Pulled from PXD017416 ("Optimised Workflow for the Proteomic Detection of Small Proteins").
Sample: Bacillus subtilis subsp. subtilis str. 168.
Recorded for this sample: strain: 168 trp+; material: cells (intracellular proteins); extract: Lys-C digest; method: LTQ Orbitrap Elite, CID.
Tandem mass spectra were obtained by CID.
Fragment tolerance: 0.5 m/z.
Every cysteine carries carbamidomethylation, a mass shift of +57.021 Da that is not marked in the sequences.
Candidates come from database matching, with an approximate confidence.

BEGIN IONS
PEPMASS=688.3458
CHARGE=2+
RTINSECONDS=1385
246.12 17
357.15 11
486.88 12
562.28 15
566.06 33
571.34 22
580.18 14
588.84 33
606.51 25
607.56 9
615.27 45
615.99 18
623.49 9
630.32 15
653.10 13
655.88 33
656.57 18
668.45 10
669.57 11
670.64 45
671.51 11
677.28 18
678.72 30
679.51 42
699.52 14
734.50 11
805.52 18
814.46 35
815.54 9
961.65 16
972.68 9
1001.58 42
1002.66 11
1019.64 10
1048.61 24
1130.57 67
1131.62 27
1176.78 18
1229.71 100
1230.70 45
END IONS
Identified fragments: 246.12 [y2], 571.34 [y5], 699.52 [y6], 814.46 [y7], 961.65 [y8], 1048.61 [y9], 1176.78 [y10], 588.84 [y10++], 653.10 [y11++], 562.28 [b5], 677.28 [b6], 805.52 [b7], 1001.58 [b9], 1130.57 [b10], 566.06 [b10++], 1229.71 [b11], 615.27 [b11++], 357.15 [y3-H2O], 679.51 [precursor-H2O++], 815.54 [y7 iso1], 1002.66 [b9 iso1], 1131.62 [b10 iso1], 1230.70 [b11 iso1]
Assignment: AQQSFDKPVEVQ
Reliability: 99%
Competing matches: nothing close
Formula: C60H94N16O21; Mass error: -0.7 ppm; Protein match: Dihydrolipoyllysine-residue succinyltransferase component of 2-oxoglutarate dehydrogenase complex (odhB, P16263); Neutral mass: 1374.677 Da; Specificity: one end was not made by the enzyme